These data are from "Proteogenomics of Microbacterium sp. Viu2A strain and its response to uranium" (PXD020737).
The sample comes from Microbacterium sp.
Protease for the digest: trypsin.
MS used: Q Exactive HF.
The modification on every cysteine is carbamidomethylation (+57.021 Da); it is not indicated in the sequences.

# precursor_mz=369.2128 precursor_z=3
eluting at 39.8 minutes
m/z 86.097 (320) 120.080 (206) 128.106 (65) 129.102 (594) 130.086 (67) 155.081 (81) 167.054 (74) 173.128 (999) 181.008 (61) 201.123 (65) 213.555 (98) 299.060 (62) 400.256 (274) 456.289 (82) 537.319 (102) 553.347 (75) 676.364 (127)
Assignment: SITKEFPGVK
Reliability: very likely
Elemental formula: C51H84N12O15 | Mass error: -1.2 ppm | Intensity explained: 82% | Cleavages seen: 3 of 9 | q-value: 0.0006 | Precursor neutral mass: 1104.617 Da | Residues the ladder does not order: S1-I2, T3-K4, E5-F6, P7-K10
Interpreted peaks:
m/z 86.097 (320)(immonium L/I) 120.080 (206)(immonium F) 128.106 (65)(?) 129.102 (594)(y1-H2O) 130.086 (67)(y1-NH3) 155.081 (81)(PG internal) 167.054 (74)(?) 173.128 (999)(a2) 181.008 (61)(?) 201.123 (65)(b2) 213.555 (98)(?) 299.060 (62)(?) 400.256 (274)(y4) 456.289 (82)(?) 537.319 (102)(?) 553.347 (75)(?) 676.364 (127)(y6)